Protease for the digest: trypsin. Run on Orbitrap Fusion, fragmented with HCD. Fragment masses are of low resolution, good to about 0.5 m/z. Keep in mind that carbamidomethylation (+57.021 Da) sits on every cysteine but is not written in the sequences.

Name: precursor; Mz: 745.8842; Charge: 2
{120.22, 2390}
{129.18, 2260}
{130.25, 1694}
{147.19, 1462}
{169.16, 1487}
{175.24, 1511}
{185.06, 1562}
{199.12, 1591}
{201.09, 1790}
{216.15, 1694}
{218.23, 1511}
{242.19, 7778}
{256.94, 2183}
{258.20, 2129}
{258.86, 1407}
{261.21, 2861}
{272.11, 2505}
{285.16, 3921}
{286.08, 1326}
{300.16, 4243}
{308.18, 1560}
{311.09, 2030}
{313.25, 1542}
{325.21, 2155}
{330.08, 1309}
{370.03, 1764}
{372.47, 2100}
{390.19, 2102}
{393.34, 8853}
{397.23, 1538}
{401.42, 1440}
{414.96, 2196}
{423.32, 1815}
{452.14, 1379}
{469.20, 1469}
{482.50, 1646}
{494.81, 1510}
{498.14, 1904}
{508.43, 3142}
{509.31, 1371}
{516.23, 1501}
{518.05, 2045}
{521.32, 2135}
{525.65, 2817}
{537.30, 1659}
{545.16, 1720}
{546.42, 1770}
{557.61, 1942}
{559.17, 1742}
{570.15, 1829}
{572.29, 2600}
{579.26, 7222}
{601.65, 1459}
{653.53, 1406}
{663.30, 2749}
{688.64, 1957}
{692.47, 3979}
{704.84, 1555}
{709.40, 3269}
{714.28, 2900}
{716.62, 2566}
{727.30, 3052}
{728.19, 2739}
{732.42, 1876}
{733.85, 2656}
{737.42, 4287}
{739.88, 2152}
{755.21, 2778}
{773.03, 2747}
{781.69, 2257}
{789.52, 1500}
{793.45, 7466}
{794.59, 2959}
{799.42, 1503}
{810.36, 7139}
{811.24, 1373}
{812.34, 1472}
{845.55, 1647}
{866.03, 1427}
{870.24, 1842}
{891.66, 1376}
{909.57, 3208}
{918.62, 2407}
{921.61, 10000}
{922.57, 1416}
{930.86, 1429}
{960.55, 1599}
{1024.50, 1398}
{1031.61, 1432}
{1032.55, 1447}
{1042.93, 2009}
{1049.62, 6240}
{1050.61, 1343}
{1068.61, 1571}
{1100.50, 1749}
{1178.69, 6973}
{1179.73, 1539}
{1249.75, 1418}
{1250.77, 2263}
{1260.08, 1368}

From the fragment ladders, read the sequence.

The neutral mass is 1489.754 Da for the 2+ precursor at m/z 745.8842.

Series: y; read from: C-terminus; start: water plus a proton (19.018):
y1 175.24: +156.22 = R
y3 393.34: +218.10 = a gap consistent with A + F, or A + M(+15.99), or M + S
y4 508.43: +115.09 = D
y5 579.26: +70.83 = A
y6 692.47: +113.21 = L/I
y7 793.45: +100.98 = T
y8 921.61: +128.16 = K/Q
y9 1049.62: +128.01 = K/Q
y10 1178.69: +129.07 = E
y11 1249.75: +71.06 = A
Intact peptide (MH+) less the final y ion: 241.01 = a gap consistent with K/Q + L/I

b series, read from the N-terminus, starting from a proton (1.007):
b? 129.18: +128.17 = a gap consistent with K/Q, or A + G
b? 242.19: +113.01 = L/I
b? 313.25: +71.06 = A
b? 799.42: +486.17 = a stretch that the mass alone does not identify

From these steps alone: [128.17]LAE(K/Q)(K/Q)TLAD[218.10]R. L = Leu or Ile.

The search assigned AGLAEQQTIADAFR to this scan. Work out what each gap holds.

AG accounts for the 128.17 gap (calc. 128.059).
AF accounts for the 218.10 gap (calc. 218.106).
Peptide mass: 1489.753 Da (calculated).

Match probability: 99%
Labelled peaks:
| m/z | ion |
|---|---|
| 120.22 | imm. F |
| 129.18 | b2 |
| 175.24 | y1 |
| 242.19 | b3 |
| 313.25 | b4 |
| 393.34 | y3 |
| 508.43 | y4 |
| 509.31 | y4+i |
| 579.26 | y5 |
| 692.47 | y6 |
| 793.45 | y7 |
| 794.59 | y7+i |
| 799.42 | b8 |
| 921.61 | y8 |
| 922.57 | y8+i |
| 1031.61 | y9-H2O |
| 1049.62 | y9 |
| 1050.61 | y9+i |
| 1178.69 | y10 |
| 1179.73 | y10+i |
| 1249.75 | y11 |